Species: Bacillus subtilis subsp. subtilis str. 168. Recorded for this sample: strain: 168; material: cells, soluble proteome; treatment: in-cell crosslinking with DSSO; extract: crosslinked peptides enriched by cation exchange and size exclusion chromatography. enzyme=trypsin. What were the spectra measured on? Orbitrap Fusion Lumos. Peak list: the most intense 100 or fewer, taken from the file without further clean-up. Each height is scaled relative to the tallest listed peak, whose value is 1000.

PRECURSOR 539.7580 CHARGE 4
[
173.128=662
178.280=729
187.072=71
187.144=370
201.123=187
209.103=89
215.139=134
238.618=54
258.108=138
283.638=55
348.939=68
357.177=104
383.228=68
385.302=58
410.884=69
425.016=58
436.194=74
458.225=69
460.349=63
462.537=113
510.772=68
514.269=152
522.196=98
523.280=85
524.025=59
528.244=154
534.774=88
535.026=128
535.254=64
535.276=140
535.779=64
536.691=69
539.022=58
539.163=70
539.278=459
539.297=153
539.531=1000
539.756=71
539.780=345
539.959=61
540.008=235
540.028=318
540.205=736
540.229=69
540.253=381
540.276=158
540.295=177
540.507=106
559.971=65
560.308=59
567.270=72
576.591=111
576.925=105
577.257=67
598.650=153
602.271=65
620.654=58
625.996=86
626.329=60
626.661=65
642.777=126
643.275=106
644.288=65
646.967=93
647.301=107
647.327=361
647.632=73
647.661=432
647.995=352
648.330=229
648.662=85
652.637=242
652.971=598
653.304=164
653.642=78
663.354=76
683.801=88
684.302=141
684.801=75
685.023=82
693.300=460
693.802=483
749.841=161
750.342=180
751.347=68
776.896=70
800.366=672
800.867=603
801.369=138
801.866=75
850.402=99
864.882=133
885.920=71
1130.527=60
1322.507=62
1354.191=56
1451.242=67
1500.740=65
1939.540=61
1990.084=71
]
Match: SIADAVTLTNDEHGVAHM[+15.9949]MK
Confidence: 55%
Close rivals: SIADAVTLTNDEHGVAHMM[+15.9949]K [35%]
Neutral mass: 2155.003 Da
Fragment assignments (first sequence):
- 528.244: y9++
- 642.777: y11++
- 693.300: y12++
- 462.537: y12+++
- 749.841: y13++
- 800.366: y14++
- 652.637: y18+++
- 201.123: b2
- 458.225: b5
- 684.302: y12-H2O++
- 173.128: a2
- 535.254: parent-H2O++++
- 539.756: parent++++
- 258.108: internal ADA
- 357.177: internal ADAV
- 643.275: y11++ 13C
- 684.801: y12-H2O++ 13C
- 693.802: y12++ 13C
- 750.342: y13++ 13C
- 800.867: y14++ 13C
- 801.369: y14++ 13C2
- 801.866: y14++ 13C3